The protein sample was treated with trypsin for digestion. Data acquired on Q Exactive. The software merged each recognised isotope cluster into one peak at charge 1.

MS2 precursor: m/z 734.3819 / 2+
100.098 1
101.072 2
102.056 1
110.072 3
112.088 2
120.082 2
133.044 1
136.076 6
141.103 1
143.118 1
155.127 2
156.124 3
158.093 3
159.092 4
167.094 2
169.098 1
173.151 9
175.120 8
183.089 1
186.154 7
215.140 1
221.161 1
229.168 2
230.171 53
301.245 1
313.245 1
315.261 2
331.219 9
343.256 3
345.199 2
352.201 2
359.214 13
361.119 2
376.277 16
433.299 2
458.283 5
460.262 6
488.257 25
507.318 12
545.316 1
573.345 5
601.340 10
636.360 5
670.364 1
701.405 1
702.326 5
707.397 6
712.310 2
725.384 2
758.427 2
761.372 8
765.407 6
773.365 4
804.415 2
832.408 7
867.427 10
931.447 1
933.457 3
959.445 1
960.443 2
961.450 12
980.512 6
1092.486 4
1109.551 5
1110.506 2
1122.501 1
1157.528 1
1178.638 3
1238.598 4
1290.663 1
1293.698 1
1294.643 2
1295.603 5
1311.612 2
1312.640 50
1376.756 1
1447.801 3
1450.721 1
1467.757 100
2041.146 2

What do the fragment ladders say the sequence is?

The precursor has m/z 734.3819 and charge 2+, which gives a neutral mass of 1466.749 Da.

y ladder, read from the C-terminal end, beginning with water plus a proton (19.018):
y1 376.277: +357.259 = K(+229.16)
y2 507.318: +131.041 = M
y3 636.360: +129.042 = E
y4 707.397: +71.037 = A
y5 867.427: +160.030 = C(+57.02)
y6 980.512: +113.085 = L/I
y7 1109.551: +129.039 = E
Last y -> MH+ (whole peptide): 358.21 = E with the terminal +229.16

Series: b; read from: N-terminus; start: a proton (1.007):
b1 359.214: +358.207 = E with the terminal +229.16
b2 488.257: +129.043 = E
b3 601.340: +113.083 = L/I
b4 761.372: +160.032 = C(+57.02)
b5 832.408: +71.036 = A
b6 961.450: +129.042 = E
b7 1092.486: +131.036 = M
The gap from the last b ion to the whole peptide (MH+, less water) is 357.26, which corresponds to K(+229.16)

Matched to (+229.16)-EEIC(+57.02)AEMK(+229.16), 1466.751 Da calc. The ladders do not distinguish L from I.

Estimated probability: 99%
What each peak is:
376.277,y1
507.318,y2
636.360,y3
707.397,y4
867.427,y5
980.512,y6
1109.551,y7
359.214,b1
488.257,b2
601.340,b3
761.372,b4
832.408,b5
961.450,b6
1092.486,b7
345.199,y4-H2O++
331.219,a1
460.262,a2
573.345,a3
804.415,a5
933.457,a6
725.384,precursor-H2O++
1467.757,precursor
361.119,internal-C(+57.02)AE
102.056,imm E
133.044,imm C(cam)
230.171,tag ion